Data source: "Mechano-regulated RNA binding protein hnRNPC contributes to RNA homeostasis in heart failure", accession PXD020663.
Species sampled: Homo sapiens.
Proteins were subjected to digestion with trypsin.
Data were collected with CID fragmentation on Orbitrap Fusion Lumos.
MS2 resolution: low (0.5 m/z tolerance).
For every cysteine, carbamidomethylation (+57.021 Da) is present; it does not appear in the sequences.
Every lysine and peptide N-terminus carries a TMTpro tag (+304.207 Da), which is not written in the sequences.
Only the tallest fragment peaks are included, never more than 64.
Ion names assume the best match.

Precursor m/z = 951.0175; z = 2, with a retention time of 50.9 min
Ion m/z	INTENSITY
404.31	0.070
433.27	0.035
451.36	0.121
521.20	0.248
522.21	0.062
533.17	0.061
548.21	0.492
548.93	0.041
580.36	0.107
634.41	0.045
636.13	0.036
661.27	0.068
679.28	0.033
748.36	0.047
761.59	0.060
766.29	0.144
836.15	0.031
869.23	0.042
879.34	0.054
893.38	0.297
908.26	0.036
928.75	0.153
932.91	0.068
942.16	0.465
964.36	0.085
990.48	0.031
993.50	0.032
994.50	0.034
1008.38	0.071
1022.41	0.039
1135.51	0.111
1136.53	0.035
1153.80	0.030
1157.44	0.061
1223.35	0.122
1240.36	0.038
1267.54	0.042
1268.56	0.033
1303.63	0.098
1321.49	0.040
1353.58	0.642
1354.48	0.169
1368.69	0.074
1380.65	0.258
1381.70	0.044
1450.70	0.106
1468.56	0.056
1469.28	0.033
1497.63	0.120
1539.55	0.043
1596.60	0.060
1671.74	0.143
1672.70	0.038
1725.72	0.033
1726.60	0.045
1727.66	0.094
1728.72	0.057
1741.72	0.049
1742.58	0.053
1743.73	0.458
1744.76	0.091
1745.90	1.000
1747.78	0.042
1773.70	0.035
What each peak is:
451.36	y1 +K
580.36	y2 +E
679.28	y3 +V
766.29	y4 +S
993.50	y6 +NL
1267.54	y8 +NC
1368.69	y9 +T
1497.63	y10 +E
404.31	b1 +V
533.17	b2 +E
748.36	b4 +TN
1022.41	b6 +CN
1135.51	b7 +L
1450.70	b10 +SVE
433.27	y1-H2O
1303.63	b9-H2O
994.50	a6
942.16	precursor-H2O²⁺
1268.56	y8 isotope
Peptide call: VETNCNLSVEK
Certainty: 99%
Other candidates: none in contention
Modified residues: only the fixed ones
Elemental formula: C68[13C]14H139N17[15N]4O27S
Mass error: -0.9 ppm
Explained intensity: 24%
Backbone bonds with an ion: 10 of 10
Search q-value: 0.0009
Protein match: Titin (TTN, Q8WZ42)
Taxon: Homo sapiens